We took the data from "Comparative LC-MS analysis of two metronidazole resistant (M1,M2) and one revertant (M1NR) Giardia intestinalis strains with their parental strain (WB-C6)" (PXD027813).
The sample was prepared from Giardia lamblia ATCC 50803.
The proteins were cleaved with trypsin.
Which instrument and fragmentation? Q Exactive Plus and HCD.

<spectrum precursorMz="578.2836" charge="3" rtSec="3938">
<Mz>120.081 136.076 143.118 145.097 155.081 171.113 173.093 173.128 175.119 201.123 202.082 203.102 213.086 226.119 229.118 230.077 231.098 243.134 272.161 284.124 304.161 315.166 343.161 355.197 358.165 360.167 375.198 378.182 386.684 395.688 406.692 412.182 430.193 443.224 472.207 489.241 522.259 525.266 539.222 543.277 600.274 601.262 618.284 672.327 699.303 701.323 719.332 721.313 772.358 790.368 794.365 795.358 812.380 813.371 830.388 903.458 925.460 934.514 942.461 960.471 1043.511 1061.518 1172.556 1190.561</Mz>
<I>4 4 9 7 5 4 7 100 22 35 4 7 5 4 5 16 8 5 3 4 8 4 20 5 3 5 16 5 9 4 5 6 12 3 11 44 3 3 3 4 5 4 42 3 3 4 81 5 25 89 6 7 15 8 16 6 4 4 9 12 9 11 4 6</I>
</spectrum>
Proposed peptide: SLNDLETGIATENAER (50%) or SLNDLETGLATENAER (50%)
Peak identities (top candidate):
a2: 173.128
y7: 790.368
y6: 719.332
y4: 489.241
y5: 618.284
b2: 201.123
y7-H2O: 772.358
y1: 175.119
int LND: 343.161
int ND: 230.077
b8: 830.388
y3: 375.198
b8-H2O: 812.380
b4: 430.193
y9: 960.471
y10: 1061.518
int NDLE: 472.207
y10-H2O: 1043.511
y7-H2O²⁺: 386.684
y9-H2O: 942.461
int GI-CO: 143.118
y2: 304.161
int ET: 231.098
int AT: 173.093
int AT-CO: 145.097
int ET-CO: 203.102
y8: 903.458
y11: 1190.561
b4-H2O: 412.182
y5-H2O: 600.274
int ET-H2O: 213.086
int LE: 243.134
y6²⁺: 360.167
int AT-H2O: 155.081
int DL: 229.118
b3: 315.166
y11-H2O: 1172.556
b9-H2O: 925.460
int ND-CO: 202.082
y7²⁺: 395.688
b5: 543.277
int GI: 171.113
y5-NH3: 601.262
y6-H2O: 701.323
int TGI: 272.161
b5-H2O: 525.266
y8-H2O²⁺: 443.224
y10-H2O²⁺: 522.259